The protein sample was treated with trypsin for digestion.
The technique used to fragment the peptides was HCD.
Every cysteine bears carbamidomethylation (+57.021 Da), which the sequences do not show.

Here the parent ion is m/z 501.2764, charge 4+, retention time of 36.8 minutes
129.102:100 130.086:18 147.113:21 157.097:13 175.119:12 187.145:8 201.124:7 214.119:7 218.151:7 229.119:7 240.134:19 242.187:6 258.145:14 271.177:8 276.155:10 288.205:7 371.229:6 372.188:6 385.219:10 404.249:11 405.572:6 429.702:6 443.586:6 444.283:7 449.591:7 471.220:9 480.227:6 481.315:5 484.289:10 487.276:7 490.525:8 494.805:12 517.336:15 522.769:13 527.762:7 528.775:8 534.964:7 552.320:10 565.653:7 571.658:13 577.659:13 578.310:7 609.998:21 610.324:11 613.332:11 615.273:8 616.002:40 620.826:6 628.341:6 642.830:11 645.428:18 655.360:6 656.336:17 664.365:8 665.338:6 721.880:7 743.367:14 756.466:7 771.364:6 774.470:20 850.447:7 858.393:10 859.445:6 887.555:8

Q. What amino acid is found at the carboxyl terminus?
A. Lysine, written K.

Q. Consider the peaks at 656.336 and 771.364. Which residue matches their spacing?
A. It works out to 115.028, which fits aspartate (D) (residue mass 115.027).

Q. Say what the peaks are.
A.
- 147.113: y1 +K
- 276.155: y2 +E
- 404.249: y3 +K
- 517.336: y4 +L
- 645.428: y5 +K
- 774.470: y6 +E
- 887.555: y7 +I
- 444.283: y7 2+
- 494.805: y8 2+ +T
- 552.320: y9 2+ +D
- 449.591: y11 3+ +DK
- 577.659: y14 3+ +LRD
- 616.002: y15 3+ +D
- 157.097: b1 +[+43.0058]-L
- 656.336: b5
- 771.364: b6 +D
- 130.086: y1-NH3
- 258.145: y2-H2O
- 756.466: y6-H2O
- 129.102: a1
- 628.341: a5
- 743.367: a6
- 201.124: int. DL-CO
- 229.119: int. DL
- 242.187: int. KL
- 371.229: int. IEK
- 385.219: int. DLR

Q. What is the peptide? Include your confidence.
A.
  [+43.0058]-LDLRDDKDTIEKLKEK - 99%

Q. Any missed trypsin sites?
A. Missed cleavages: 4; C-terminal to R4, K7, K12 and K14.